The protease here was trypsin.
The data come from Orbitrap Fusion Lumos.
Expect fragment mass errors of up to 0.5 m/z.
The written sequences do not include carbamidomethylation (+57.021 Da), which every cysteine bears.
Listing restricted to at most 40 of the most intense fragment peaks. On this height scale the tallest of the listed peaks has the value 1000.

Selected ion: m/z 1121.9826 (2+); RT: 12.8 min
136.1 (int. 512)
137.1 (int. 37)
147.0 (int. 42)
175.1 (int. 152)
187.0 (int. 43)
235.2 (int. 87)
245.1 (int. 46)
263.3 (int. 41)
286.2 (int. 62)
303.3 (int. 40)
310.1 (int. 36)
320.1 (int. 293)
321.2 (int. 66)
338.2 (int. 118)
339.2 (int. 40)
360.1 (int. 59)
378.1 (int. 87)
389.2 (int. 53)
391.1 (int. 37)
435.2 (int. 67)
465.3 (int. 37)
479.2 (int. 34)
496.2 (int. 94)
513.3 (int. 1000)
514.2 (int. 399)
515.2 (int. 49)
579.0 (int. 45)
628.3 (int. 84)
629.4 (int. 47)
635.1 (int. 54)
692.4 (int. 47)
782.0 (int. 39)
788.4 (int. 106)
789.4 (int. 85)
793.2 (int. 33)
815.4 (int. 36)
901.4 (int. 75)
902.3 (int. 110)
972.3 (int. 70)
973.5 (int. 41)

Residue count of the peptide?
It has 19 residues.

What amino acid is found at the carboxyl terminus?
Arginine, R.

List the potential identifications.
SSYVDEDCDSLALCDPLQR
Reliability: 99%

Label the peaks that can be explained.
  136.1 immonium Y
  147.0 a2
  175.1 b2 or y1
  286.2 y2-NH3
  303.3 y2
  310.1 a3
  320.1 b3-H2O
  338.2 b3
  496.2 y4-NH3
  513.3 y4
  514.2 y4 isotope
  628.3 y5
  782.0 y13(2+)
  788.4 y6
  901.4 y7
  972.3 y8
  973.5 y8 isotope

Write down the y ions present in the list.
y2, y4, y5, y6, y7, y8 and y13.

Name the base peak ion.
The annotation at m/z 513.3 is y4, which stands for the last 4 residues (PLQR), charge 1+.

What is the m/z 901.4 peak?
The signal at m/z 901.4 corresponds to y7, namely the last 7 residues (LCDPLQR), charge 1+.

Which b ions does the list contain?
b3.